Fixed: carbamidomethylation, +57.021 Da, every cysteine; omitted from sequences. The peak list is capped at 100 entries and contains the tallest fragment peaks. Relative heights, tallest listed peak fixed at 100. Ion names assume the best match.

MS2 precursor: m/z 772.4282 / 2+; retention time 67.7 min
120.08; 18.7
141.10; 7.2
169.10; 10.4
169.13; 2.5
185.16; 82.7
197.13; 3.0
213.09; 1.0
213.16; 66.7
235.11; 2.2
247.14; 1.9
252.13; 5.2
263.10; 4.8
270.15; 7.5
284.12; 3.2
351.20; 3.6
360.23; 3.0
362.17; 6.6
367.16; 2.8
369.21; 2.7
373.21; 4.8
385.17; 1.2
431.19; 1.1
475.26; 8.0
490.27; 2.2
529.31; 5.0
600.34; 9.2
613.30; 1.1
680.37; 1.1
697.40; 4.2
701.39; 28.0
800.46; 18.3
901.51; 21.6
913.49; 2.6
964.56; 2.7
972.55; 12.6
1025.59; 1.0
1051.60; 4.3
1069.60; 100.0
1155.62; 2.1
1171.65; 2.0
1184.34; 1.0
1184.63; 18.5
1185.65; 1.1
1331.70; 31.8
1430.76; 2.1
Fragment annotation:
  373.21 y4
  529.31 y5
  600.34 y6
  701.39 y7
  351.20 y7 2+
  800.46 y8
  901.51 y9
  972.55 y10
  1069.60 y11
  1184.63 y12
  1331.70 y13
  1430.76 y14
  213.16 b2
  360.23 b3
  475.26 b4
  1171.65 b11
  1051.60 y11-H2O
  185.16 a2
  141.10 int(PA-CO)
  169.10 int(PA)
  169.13 int(PV-CO)
  197.13 int(PV)
  213.09 int(DP)
  235.11 int(FD-CO)
  247.14 int(VF)
  252.13 int(PAT-H2O)
  263.10 int(FD)
  270.15 int(PAT)
  284.12 int(DPA)
  362.17 int(VFD)
  369.21 int(PATV)
  385.17 int(DPAT)
  431.19 int(FDPA)
  120.08 Imm-F
Peptide: IVFDPATVTARPVAS
Match probability: 99%
Error: +0.8 ppm | Intensity explained: 96% | Precursor neutral mass: 1542.842 Da

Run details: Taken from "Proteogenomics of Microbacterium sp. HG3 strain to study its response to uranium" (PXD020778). Material from Microbacterium sp. was analysed. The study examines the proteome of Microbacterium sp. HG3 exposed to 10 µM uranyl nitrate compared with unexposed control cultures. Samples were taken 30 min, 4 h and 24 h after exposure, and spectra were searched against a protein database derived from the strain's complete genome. Experimental condition: strain: HG3. Proteins were digested with trypsin. MS used: Q Exactive HF.